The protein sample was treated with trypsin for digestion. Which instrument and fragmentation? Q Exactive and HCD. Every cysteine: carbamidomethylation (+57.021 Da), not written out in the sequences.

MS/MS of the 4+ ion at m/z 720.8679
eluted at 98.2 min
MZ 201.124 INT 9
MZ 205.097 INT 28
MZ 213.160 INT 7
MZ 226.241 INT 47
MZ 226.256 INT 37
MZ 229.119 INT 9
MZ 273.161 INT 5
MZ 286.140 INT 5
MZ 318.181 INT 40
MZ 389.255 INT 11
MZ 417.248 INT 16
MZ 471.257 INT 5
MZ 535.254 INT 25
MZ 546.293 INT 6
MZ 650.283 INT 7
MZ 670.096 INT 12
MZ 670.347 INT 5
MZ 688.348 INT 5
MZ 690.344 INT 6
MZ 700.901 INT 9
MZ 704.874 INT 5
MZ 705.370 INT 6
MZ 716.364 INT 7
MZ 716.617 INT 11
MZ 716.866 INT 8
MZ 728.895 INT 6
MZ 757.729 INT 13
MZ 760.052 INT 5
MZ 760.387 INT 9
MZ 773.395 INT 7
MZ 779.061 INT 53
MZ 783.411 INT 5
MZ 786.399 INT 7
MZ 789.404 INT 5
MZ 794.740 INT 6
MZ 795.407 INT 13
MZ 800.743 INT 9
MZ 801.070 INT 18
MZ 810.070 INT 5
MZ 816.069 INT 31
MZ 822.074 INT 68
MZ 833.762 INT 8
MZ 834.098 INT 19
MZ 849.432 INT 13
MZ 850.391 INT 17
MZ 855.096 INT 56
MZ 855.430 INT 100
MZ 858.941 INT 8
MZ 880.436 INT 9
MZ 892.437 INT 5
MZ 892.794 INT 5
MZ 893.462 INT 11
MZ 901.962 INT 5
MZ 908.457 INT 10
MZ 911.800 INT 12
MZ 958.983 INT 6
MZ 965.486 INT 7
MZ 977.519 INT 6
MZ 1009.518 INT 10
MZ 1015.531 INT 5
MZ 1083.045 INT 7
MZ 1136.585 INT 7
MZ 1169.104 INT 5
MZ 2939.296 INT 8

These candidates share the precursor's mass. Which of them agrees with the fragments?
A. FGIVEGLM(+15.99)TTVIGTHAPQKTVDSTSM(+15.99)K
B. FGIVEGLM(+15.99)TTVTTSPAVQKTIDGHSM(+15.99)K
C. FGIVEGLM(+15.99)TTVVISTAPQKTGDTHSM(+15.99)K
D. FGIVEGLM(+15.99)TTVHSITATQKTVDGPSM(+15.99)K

D - FGIVEGLM(+15.99)TTVHSITATQKTVDGPSM(+15.99)K. Number of matched b and y ions: 17 for A, 16 for B, 16 for C and 20 for D.

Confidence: 99%
Labelled peaks:
201.124 → internal TV
205.097 → b2
213.160 → internal IV
229.119 → internal VE
286.140 → internal VEG
318.181 → b3
389.255 → a4
417.248 → b4
471.257 → y5-CH4SO
535.254 → y5
546.293 → b5
650.283 → y6
690.344 → y13++
716.364 → parent-H2O++++
716.617 → parent-NH3++++
716.866 → parent-NH3++++ 13C
760.052 → y21+++
760.387 → y21+++ 13C
779.061 → y22+++
786.399 → y8-CH4SO
822.074 → y23+++
834.098 → b24+++
850.391 → y8
855.096 → y24+++
855.430 → y24+++ 13C
858.941 → y16++
892.794 → y25+++
908.457 → y17++
911.800 → y26+++
958.983 → y18++
977.519 → y19-CH4SO++
1009.518 → y19++
1083.045 → y20++